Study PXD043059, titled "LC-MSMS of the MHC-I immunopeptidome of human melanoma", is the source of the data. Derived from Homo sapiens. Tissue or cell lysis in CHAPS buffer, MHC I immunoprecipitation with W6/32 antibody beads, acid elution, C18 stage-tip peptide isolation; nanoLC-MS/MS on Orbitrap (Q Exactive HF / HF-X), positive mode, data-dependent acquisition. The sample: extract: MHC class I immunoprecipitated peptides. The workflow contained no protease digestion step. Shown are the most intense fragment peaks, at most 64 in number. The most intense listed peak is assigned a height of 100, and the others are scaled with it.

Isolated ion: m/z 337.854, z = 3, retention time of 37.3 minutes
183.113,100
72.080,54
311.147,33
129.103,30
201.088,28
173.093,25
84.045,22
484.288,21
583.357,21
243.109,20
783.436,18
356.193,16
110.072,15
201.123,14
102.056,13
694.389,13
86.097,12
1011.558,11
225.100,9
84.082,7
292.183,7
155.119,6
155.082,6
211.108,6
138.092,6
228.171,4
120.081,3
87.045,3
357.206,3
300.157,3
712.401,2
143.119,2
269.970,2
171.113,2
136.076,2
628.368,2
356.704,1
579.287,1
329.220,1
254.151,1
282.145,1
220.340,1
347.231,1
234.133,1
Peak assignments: 243.109 is y_2 +SH, 356.193 is y_3 +I, 484.288 is y_4 +K, 583.357 is y_5 +V, 292.183 is y_5 2+, 712.401 is y_6 +E, 356.704 is y_6 2+, 783.436 is y_7 +A, 300.157 is b_3 +EVA, 225.100 is y_2-H2O, 234.133 is y_4-NH3 2+, 694.389 is y_6-H2O, 211.108 is b_2-H2O, 282.145 is b_3-H2O, 102.056 is a_1, 201.123 is a_2, 143.119 is internal-VA-CO, 171.113 is internal-VA, 173.093 is internal-AE-CO, 201.088 is internal-AE, 228.171 is internal-VK, 329.220 is internal-KIS, 72.080 is imm V, 84.045 is imm E-H2O, 84.082 is imm K-NH3, 86.097 is imm L/I, 110.072 is imm H
Candidate peptides:
- EVAEVKISH (very strong)
PTMs: none
Theoretical neutral mass: 1010.5397 Da
Backbone bonds with an ion: 6 of 8
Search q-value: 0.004
Protein match: Abnormal spindle-like microcephaly-associated protein (ASPM, Q8IZT6)
Protein positions: 73-81
Observed mass: 1010.540 Da
Order taken from the database: E1-V2, S8-H9